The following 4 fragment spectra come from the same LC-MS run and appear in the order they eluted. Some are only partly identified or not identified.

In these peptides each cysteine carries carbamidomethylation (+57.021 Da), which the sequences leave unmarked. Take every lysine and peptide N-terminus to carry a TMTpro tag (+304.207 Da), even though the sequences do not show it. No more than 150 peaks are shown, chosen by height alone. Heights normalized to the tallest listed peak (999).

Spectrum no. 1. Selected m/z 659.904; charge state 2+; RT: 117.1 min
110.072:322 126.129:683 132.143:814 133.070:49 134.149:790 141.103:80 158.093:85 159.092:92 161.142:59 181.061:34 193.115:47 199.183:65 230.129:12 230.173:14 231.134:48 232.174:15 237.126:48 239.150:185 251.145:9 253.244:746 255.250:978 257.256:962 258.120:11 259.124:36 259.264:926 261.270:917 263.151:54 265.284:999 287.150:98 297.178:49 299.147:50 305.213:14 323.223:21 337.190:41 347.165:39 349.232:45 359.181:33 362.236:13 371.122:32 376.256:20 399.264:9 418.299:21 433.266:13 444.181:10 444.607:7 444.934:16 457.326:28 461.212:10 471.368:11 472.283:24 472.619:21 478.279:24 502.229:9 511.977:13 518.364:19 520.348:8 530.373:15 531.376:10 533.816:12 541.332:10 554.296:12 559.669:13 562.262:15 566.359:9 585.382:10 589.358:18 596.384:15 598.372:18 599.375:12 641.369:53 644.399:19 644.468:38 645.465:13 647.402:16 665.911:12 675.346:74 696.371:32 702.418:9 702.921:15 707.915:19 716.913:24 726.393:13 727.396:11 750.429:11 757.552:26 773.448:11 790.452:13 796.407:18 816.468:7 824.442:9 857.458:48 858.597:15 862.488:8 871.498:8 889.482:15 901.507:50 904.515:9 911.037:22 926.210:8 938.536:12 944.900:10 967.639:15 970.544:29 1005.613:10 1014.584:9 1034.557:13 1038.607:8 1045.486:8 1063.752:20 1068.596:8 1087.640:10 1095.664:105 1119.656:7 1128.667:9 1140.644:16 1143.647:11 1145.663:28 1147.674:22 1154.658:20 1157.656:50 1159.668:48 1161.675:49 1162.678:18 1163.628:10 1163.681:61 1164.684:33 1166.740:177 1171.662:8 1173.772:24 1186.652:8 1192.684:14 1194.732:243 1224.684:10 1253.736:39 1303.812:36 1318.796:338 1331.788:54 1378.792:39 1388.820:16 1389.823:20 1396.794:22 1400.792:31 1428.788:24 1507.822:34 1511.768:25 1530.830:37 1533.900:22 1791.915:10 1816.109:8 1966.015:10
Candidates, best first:
1. LLLLTNGDR: strong, 90%
Formula: C52[13C]7H104N14[15N]2O17
Fragment annotation:
m/z 132.143: reporter ion
m/z 134.149: reporter ion
m/z 126.129: reporter ion
m/z 1318.796: parent
m/z 158.093: y1-NH3
m/z 675.346: y6
m/z 901.507: y8
m/z 347.165: y3
m/z 644.468: b3
m/z 757.552: b4
m/z 418.299: b1
m/z 858.597: b5
m/z 562.262: y5
m/z 305.213: cleaved tag
m/z 461.212: y4
m/z 444.181: y4-NH3

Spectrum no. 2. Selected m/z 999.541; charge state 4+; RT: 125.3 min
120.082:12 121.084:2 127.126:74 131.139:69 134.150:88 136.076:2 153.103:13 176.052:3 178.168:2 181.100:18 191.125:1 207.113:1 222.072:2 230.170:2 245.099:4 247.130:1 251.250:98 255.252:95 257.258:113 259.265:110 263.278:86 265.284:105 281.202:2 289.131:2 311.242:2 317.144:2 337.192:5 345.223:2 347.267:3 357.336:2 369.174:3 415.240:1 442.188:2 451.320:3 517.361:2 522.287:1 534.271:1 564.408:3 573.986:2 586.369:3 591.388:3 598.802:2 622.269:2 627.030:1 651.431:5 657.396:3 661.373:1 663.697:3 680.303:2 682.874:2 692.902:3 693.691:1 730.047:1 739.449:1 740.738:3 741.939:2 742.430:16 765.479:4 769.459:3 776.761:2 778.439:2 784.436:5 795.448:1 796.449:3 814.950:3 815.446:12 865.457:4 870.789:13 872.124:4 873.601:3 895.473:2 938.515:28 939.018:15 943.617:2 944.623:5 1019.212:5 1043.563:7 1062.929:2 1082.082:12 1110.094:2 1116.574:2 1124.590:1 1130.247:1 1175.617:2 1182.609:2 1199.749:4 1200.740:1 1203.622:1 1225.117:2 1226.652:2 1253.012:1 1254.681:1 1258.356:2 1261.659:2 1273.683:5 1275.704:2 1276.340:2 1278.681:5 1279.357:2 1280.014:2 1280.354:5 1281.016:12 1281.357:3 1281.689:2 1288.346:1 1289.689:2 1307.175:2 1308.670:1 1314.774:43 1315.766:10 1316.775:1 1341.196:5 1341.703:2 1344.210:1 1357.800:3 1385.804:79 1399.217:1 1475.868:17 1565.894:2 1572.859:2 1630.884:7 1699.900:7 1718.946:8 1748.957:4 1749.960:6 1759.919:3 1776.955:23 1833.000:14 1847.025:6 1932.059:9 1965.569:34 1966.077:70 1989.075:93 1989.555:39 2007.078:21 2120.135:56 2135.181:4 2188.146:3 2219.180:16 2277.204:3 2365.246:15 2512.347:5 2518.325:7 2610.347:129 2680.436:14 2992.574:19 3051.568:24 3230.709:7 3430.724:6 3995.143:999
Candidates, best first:
1. RVIISAPSADAPM(ox)FVMGVNQDKYDNSLK: strong, 90%
Formula: C158[13C]21H291N39[15N]6O52S2
Fragment annotation:
m/z 3995.143: parent
m/z 2610.347: y17
m/z 1989.075: y12
m/z 134.150: reporter ion
m/z 1385.804: b11
m/z 127.126: reporter ion
m/z 131.139: reporter ion
m/z 2120.135: y13
m/z 1314.774: b10
m/z 938.515: b15^2
m/z 3051.568: y22
m/z 1776.955: b14
m/z 2007.078: b16
m/z 1475.868: y7
m/z 2219.180: y14
m/z 939.018: b15^2 M+1
m/z 1833.000: y10
m/z 870.789: y17^3
m/z 815.446: b13^2
m/z 120.082: imm. F
m/z 1082.082: b18^2
m/z 1315.766: b10 M+1
m/z 1932.059: y11
m/z 1718.946: y9
m/z 3230.709: b24
m/z 1043.563: y6
m/z 1749.960: a14 M+1
m/z 651.431: y3
m/z 944.623: b6
m/z 1341.196: y18^2
m/z 1199.749: b9
m/z 765.479: y4
m/z 1748.957: a14
m/z 663.697: y12^3
m/z 564.408: y2
m/z 1759.919: b14-NH3
m/z 2277.204: b19
m/z 451.320: y1
m/z 1357.800: a11
m/z 1565.894: b13-CH4SO
m/z 741.939: b12^2
m/z 136.076: imm. Y
m/z 1572.859: y8-H2O
m/z 1341.703: y18^2 M+1
m/z 121.084: imm. F M+1
m/z 1110.094: y14^2
m/z 622.269: internal-PM(ox)FVM
m/z 1316.775: b10 M+2
m/z 522.287: y6^2

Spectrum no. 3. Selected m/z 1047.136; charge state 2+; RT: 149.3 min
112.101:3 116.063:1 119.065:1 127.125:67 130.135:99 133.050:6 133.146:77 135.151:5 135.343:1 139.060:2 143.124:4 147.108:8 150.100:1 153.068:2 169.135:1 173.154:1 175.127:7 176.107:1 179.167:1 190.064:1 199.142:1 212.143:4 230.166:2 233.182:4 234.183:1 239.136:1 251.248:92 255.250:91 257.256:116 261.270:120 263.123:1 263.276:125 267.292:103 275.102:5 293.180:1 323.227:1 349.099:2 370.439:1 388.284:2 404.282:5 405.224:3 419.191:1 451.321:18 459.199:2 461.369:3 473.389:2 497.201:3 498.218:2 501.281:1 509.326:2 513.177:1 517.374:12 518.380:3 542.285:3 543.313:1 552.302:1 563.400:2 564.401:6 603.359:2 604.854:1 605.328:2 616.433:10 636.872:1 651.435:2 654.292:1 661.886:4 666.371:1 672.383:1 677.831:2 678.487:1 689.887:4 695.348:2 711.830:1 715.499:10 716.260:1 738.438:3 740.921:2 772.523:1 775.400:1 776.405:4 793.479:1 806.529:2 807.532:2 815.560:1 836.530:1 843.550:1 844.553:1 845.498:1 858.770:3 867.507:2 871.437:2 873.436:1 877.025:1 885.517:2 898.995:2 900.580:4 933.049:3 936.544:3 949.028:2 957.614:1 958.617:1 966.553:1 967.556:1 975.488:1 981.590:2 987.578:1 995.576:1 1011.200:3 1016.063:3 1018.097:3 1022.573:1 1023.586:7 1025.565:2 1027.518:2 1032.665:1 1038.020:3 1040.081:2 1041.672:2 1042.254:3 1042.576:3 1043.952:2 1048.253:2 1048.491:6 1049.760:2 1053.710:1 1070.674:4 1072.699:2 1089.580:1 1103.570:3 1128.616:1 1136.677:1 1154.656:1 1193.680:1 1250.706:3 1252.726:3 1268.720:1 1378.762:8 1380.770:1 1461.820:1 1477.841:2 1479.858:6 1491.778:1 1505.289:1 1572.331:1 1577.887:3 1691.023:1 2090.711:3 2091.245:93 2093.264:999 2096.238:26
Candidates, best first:
1. VLVVGAGGIGCELLK: weak, 60%
Fragment annotation:
m/z 2093.264: parent
m/z 130.135: reporter ion
m/z 133.146: reporter ion
m/z 127.125: reporter ion
m/z 451.321: y1
m/z 517.374: b2
m/z 616.433: b3
m/z 715.499: b4
m/z 1378.762: y11
m/z 1023.586: y6
m/z 564.401: y2
m/z 404.282: b1
m/z 135.151: reporter ion
m/z 900.580: b7
m/z 689.887: y11^2
m/z 1070.674: b9
m/z 1250.706: y9
m/z 518.380: b2 M+1
m/z 1477.841: y12
m/z 806.529: y4
m/z 807.532: y4 M+1
m/z 1193.680: y8
m/z 845.498: y14^2
m/z 967.556: y5 M+1
m/z 966.553: y5
m/z 957.614: b8
m/z 958.617: b8 M+1
m/z 843.550: b6
m/z 1136.677: y7
m/z 772.523: b5
m/z 844.553: b6 M+1

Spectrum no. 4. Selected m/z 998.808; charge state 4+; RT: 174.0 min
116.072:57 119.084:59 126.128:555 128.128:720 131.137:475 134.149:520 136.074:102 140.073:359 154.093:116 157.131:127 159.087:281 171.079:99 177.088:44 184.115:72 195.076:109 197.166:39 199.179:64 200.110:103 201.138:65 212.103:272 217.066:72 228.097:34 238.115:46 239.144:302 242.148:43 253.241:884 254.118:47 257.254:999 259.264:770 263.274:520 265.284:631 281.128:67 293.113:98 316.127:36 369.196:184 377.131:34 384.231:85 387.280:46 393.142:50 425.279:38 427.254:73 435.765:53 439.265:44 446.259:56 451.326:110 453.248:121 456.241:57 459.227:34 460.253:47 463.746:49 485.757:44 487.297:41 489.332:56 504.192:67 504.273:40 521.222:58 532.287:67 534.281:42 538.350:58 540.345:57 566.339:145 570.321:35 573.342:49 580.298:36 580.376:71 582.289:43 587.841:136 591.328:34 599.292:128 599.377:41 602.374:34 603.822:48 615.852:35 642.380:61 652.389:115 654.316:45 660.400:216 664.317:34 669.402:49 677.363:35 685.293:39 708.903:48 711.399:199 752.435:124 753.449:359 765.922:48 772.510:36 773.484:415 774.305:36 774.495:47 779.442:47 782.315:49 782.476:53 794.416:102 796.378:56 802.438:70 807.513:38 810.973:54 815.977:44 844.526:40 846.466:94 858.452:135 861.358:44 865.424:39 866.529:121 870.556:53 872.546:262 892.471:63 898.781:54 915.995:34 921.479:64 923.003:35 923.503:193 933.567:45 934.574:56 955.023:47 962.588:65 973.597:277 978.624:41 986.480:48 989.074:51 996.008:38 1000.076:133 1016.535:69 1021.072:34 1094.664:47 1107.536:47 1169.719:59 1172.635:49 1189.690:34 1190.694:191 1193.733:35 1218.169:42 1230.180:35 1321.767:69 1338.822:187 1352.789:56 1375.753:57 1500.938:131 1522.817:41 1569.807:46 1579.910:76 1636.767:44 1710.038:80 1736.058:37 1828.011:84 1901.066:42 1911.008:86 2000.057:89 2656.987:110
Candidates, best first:
1. AIGNIVTGTDEQTQIVIDAGALAVFPNLLTNSK: strong, 90%
Formula: C165[13C]14H297N41[15N]4O56
Fragment annotation:
m/z 128.128: reporter ion
m/z 126.128: reporter ion
m/z 134.149: reporter ion
m/z 131.137: reporter ion
m/z 773.484: b5
m/z 753.449: y4
m/z 973.597: b7
m/z 872.546: b6
m/z 660.400: b4
m/z 1190.694: y8
m/z 866.529: y5
m/z 652.389: y3
m/z 451.326: y1
m/z 1828.011: b15-H2O
m/z 962.588: y6-NH3
m/z 642.380: b4-H2O
m/z 538.350: y2
m/z 1375.753: b11
m/z 489.332: b2
m/z 810.973: y12^2
m/z 669.402: y9^2

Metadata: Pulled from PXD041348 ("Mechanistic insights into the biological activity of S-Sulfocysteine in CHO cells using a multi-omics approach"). organism=Cricetulus griseus. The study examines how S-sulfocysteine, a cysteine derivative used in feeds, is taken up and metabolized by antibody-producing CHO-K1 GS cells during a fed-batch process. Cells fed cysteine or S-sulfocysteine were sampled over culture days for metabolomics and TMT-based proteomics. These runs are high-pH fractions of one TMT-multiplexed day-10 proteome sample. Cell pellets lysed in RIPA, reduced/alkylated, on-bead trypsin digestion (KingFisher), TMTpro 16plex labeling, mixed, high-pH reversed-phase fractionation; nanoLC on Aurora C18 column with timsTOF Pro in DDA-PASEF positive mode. For digestion, trypsin was used. Acquisition was done on timsTOF Pro.